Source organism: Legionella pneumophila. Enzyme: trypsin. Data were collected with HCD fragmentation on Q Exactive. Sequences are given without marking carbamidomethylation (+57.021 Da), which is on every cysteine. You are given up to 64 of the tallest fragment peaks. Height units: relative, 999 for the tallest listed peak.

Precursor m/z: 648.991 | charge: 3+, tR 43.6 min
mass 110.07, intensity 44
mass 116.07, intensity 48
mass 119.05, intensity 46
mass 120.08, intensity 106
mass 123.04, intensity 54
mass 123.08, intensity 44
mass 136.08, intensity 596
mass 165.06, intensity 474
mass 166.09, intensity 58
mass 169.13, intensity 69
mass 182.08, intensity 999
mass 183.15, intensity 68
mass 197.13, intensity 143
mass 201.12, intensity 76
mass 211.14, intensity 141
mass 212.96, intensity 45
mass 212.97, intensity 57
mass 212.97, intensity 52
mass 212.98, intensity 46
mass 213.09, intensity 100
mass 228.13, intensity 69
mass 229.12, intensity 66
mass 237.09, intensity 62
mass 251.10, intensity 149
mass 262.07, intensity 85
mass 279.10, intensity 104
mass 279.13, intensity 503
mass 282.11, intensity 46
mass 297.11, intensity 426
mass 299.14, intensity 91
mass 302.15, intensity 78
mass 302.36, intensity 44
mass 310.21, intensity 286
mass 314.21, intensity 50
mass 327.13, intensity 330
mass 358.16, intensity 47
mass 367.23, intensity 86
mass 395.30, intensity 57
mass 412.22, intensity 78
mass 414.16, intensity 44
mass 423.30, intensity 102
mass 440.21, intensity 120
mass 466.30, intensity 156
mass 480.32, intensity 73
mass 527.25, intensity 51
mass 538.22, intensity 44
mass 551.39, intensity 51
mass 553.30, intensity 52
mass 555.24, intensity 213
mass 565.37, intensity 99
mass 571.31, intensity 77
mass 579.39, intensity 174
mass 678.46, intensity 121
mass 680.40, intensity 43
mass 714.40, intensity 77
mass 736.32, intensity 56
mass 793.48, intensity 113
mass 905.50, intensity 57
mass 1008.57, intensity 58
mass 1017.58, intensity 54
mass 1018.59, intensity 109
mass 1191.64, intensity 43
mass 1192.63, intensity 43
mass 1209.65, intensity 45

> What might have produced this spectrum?
IPVIGVVDTNNSPDNIDY
Certainty: 99%

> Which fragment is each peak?
182.08 y1 | 297.11 y2 | 736.32 y6 | 211.14 b2 | 310.21 b3 | 423.30 b4 | 480.32 b5 | 579.39 b6 | 678.46 b7 | 793.48 b8 | 1008.57 b10 | 1209.65 b12 | 279.10 y2-18 | 1191.64 b12-18 | 1192.63 b12-17 | 183.15 a2 | 395.30 a4 | 551.39 a6 | 169.13 int PV-28 | 197.13 int PV | 201.12 int ID-28 | 213.09 int PD | 228.13 int NI | 229.12 int ID | 299.14 int NSP | 327.13 int PDN | 367.23 int PVIG | 414.16 int NSPD | 440.21 int PDNI | 466.30 int PVIGV | 555.24 int PDNID | 565.37 int PVIGVV | 136.08 imm(Y)

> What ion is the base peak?
The ion y1 accounts for m/z 182.08: the last residue (Y), charge 1+.